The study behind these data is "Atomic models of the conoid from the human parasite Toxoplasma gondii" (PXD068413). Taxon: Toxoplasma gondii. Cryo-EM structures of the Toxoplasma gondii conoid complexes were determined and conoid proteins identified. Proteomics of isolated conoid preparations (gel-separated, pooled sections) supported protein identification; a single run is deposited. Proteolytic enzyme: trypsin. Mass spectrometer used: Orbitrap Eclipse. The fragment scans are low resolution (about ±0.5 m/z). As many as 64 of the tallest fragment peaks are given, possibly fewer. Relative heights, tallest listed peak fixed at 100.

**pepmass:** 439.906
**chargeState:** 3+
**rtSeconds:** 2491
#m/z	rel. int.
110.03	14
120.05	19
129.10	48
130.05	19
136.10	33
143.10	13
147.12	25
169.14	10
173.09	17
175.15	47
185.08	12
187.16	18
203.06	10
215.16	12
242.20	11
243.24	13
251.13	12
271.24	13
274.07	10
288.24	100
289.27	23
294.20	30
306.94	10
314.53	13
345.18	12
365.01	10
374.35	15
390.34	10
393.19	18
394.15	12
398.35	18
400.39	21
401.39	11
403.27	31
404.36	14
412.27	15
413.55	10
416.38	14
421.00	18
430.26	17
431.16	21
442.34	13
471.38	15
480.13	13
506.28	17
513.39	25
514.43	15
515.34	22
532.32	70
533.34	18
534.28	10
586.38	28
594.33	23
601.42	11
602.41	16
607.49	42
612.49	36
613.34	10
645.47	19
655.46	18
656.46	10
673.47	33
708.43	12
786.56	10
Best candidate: KLSAADSLEDLR
Confidence: very high, 99%
Modifications: none; Chemical formula: C55H96N16O21; Explained intensity: 34%; Backbone bonds with an ion: 9 of 11; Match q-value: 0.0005; Species: Toxoplasma gondii; Order not fixed by the main ion series: K1-L2, S3-A4
Marked peaks:
175.15  y1
242.20  b2
271.24  y2-NH3
288.24  y2
400.39  b4
403.27  y3
471.38  b5
515.34  y4-NH3
532.32  y4
533.34  y4 M+1
586.38  b6
645.47  y5
673.47  b7
786.56  b8